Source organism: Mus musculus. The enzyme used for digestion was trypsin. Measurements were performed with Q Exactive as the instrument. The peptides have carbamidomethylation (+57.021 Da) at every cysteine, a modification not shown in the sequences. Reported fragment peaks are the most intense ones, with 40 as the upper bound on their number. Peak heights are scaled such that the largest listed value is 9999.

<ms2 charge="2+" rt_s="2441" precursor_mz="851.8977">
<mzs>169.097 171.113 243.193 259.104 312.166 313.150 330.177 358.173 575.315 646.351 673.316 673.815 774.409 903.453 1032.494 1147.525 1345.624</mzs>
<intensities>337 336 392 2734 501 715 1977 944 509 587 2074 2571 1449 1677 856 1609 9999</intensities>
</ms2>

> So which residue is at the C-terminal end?
R (arginine).

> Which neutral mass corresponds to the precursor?
Mass (neutral) 1701.781 Da, computed as (m/z − 1.00728) × 2.

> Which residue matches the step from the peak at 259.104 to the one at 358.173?
The step is 99.069; valine (V) has residue mass 99.068 and matches it.

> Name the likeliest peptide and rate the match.
SGGGVPTDEEQATGLER
Reliability: 0.99

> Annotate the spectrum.
y12 = 1345.624, b4 = 259.104, y12++ isotope = 673.815, y12++ = 673.316, a5 = 330.177, y8 = 903.453, y10 = 1147.525, y7 = 774.409, b5 = 358.173, y9 = 1032.494, y6 = 646.351, y5 = 575.315, int(GL) = 171.113

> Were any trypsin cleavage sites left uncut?
Missed cleavages: none.

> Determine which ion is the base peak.
Peak m/z 1345.624 -> y12: the last 12 residues (PTDEEQATGLER), charge 1+.

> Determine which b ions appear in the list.
b4 and b5.

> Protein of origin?
Cytochrome c oxidase subunit 5B, mitochondrial (Cox5b, P19536), residues 32 to 48 (shared; other genes: 1).